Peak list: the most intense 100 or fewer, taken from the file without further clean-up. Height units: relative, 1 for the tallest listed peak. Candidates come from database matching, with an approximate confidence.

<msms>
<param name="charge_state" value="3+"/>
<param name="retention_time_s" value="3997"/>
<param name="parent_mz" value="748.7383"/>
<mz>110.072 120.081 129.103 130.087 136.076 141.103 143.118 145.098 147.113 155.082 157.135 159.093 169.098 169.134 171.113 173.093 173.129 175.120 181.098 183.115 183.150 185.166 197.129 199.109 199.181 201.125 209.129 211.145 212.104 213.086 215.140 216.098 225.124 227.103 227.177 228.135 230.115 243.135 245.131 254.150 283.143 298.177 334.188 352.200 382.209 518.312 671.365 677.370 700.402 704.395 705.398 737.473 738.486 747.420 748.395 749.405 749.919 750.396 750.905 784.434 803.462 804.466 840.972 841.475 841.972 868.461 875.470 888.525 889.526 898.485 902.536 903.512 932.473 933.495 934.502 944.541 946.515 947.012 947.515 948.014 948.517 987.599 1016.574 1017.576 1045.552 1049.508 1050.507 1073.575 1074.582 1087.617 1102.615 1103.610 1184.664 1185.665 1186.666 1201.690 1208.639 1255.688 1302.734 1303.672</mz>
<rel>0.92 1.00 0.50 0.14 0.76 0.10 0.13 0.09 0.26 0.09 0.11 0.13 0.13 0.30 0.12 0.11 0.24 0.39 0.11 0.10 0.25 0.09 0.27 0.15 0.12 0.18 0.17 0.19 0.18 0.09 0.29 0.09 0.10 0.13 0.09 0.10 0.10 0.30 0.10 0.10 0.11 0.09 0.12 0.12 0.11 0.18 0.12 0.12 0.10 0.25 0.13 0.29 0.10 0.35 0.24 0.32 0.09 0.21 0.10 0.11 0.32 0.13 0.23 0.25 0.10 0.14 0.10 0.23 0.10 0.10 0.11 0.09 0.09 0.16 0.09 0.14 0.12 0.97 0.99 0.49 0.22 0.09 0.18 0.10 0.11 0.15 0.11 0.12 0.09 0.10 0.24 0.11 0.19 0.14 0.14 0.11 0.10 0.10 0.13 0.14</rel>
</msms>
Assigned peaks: nothing assigned
Proposed peptide: none found

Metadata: Protease for the digest: trypsin. Fragmented using HCD.